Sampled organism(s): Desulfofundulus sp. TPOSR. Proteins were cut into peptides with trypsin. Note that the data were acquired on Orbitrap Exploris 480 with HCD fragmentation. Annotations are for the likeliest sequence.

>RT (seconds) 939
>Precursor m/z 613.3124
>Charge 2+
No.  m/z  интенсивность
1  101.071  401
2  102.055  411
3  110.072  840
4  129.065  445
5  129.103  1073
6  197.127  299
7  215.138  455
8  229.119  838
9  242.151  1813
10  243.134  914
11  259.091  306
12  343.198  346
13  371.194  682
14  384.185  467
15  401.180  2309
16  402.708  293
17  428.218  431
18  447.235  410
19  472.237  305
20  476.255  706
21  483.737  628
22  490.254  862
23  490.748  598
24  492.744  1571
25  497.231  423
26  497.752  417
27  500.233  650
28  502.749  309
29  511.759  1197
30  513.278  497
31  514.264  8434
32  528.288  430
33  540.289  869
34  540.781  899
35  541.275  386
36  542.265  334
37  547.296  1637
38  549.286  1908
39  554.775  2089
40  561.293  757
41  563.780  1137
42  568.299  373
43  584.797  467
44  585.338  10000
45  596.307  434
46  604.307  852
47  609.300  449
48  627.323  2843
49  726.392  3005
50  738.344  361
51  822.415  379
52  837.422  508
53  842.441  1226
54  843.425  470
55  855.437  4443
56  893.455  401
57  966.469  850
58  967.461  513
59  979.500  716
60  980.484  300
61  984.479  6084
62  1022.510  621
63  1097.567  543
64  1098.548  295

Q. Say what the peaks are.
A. y3 384.185 | y4 540.289 | y5 627.323 | y6 726.392 | y7 855.437 | y7 2+ 428.218 | y8 984.479 | y8 2+ 492.744 | y9 1097.567 | y9 2+ 549.286 | b2 129.065 | b3 242.151 | b4 371.194 | b5 500.233 | b8 842.441 | b9 979.500 | b9 2+ 490.254 | b10 2+ 554.775 | y2-H2O 229.119 | y7-H2O 837.422 | y8-H2O 966.469 | y8-NH3 967.461 | y8-H2O 2+ 483.737 | a2 101.071 | a4 343.198 | p-H2O 2+ 604.307 | internal IE-CO 215.138 | internal IE 243.134 | internal EE 259.091 | immonium E 102.055 | immonium H 110.072

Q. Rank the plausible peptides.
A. GAIEEVSRHEV, probability 0.90

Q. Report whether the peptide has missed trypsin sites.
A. Missed sites: 1, after R8.

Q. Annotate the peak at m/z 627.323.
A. The identity of the m/z 627.323 peak is y5: the last 5 residues (SRHEV), charge 1+.